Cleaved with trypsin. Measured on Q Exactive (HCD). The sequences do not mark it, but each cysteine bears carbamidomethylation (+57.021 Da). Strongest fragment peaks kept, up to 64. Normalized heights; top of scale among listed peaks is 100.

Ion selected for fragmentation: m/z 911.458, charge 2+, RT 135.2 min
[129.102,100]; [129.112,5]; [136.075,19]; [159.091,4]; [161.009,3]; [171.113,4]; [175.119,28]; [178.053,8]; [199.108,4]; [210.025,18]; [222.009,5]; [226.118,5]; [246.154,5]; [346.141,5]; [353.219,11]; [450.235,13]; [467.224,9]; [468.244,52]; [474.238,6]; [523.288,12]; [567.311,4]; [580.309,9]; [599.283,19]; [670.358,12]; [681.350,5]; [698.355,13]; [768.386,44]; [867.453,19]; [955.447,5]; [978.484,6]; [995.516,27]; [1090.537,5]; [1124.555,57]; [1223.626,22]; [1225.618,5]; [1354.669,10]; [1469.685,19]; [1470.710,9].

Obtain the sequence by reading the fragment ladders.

Precursor at m/z 911.458 and 2+, hence neutral mass 1820.901 Da.

y ladder, starting at 19.018 for water plus a proton, read from the C-terminus:
y1 175.119: +156.101 = R
y3 467.224: +292.105 = a gap (could be E + Y, in either order)
y4 580.309: +113.085 = L/I
y5 681.350: +101.041 = T
y6 768.386: +87.036 = S
y7 867.453: +99.067 = V
y8 995.516: +128.063 = Q
y9 1124.555: +129.039 = E
y10 1223.626: +99.071 = V
y11 1354.669: +131.043 = M
y12 1469.685: +115.016 = D
Intact peptide (MH+) less the final y ion: 352.22 = an unread stretch

In the b series, reading runs from the N-terminus and begins at a proton (1.007):
b? 353.219: +352.212 = an unread stretch
b? 468.244: +115.025 = D
b? 599.283: +131.039 = M
b? 698.355: +99.072 = V
b? 955.447: +257.092 = a gap (could be C(+57.02) + P, or E + Q, in either order)

Partial sequence: [gap 352.212]DMVEQVSTL[gap 292.105]R. L is written for L/I.

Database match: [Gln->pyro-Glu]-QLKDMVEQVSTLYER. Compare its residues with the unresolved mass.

[Gln->pyro-Glu]-QLK weighs 352.211, for the gap of 352.212.
YE weighs 292.106, for the gap of 292.105.
Its calculated mass is 1820.898 Da, and the precursor gives 1820.901.

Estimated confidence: 99%
Marked peaks:
ion	m/z
immonium R	129.11
immonium Y	136.08
y1	175.12
int(DMV)	346.14
b3	353.22
b4-H2O	450.24
y3	467.22
b4	468.24
int(KDMV)	474.24
y4	580.31
b5	599.28
a6	670.36
y5	681.35
b6	698.36
y6	768.39
y7	867.45
b8	955.45
y8-NH3	978.48
y8	995.52
y9	1124.56
y10	1223.63
y11	1354.67
y12	1469.69